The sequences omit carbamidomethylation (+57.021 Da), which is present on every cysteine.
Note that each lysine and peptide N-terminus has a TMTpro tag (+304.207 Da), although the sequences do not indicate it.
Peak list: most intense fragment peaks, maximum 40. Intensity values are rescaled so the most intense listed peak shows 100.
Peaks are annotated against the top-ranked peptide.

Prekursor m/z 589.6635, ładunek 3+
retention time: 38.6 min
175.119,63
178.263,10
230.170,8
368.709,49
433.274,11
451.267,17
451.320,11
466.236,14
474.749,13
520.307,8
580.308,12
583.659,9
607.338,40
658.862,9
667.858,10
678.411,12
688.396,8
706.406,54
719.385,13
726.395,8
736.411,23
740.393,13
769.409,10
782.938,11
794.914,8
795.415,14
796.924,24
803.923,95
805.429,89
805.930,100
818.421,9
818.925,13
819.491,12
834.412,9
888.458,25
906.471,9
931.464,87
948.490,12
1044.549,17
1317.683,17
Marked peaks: {"175.119": "y1 +R", "451.267": "y3 +YL", "580.308": "y4 +E", "736.411": "y5 +R", "368.709": "y5²⁺", "948.490": "y7 +PD", "474.749": "y7²⁺", "667.858": "y11²⁺", "433.274": "b1 +Q", "520.307": "b2 +S", "607.338": "b3 +S", "706.406": "b4 +V", "819.491": "b5 +I", "658.862": "b9²⁺", "740.393": "b10²⁺ +Y", "719.385": "y5-NH3", "834.412": "y6-NH3", "931.464": "y7-NH3", "466.236": "y7-NH3²⁺", "1044.549": "y8-NH3", "1317.683": "y11-NH3", "688.396": "b4-H2O", "678.411": "a4", "583.659": "precursor-H2O³⁺"}
Sequence: QSSVIPDREYLR
Estimated probability: 99%
Modifications: only the fixed ones
Calculated monoisotopic mass: 1765.9647 Da
Mass error: +2.2 ppm
Share of listed intensity explained: 54%
Cleavages seen: 10 of 11
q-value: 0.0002
Protein: Pyridoxine-5'-phosphate oxidase (Pnpo, Q91XF0)
Protein positions: 174-185
Observed mass: 1765.969 Da
Order taken from the database: P6-D7

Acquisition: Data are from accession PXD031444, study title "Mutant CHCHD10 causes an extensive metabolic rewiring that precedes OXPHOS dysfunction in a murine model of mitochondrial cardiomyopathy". Sampled organism(s): Mus musculus. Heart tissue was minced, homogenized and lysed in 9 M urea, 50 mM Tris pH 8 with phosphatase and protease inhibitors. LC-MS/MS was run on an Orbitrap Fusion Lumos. The sample: material: heart. Digestion of the proteins employed trypsin. Peptides were fragmented with HCD and the spectra were recorded on Orbitrap Fusion Lumos.